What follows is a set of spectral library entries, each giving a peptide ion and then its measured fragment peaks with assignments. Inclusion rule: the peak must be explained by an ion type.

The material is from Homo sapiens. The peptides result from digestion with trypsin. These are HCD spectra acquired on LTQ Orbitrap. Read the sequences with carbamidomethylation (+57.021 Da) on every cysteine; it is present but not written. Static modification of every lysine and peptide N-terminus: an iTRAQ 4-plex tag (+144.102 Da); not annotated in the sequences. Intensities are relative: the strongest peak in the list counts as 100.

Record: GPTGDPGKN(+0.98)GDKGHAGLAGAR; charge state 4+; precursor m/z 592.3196
[110.071]=7 "H immonium"
[145.109]=6 "tag ion"
[158.092]=2 "y1-NH3"
[174.136]=2 "a1"
[175.119]=5 "y1"
[202.131]=3 "b1"
[371.155]=4 "internal PTGD"
[374.214]=4 "y4"
[382.221]=3 "b3-H2O"
[427.279]=5 "internal PGK"
[439.242]=2 "b4-H2O"
[445.252]=2 "internal GKN(+0.98)"
[457.253]=4 "b4"
[487.299]=2 "y5"
[541.320]=31 "y10++"
[542.305]=17 "internal DPGK"
[544.321]=12 "y6"
[547.642]=2 "y14+++"
[557.293]=3 "b9++"
[572.280]=97 "b5"
[598.998]=100 "y16+++"
[615.357]=11 "y7"
[627.345]=22 "y12++"
[684.857]=5 "y13++"
[714.353]=10 "internal PGKN(+0.98)GD"
[722.386]=4 "y20+++"
[752.415]=2 "y8"
[809.435]=3 "y9"
Est. probability: 0.99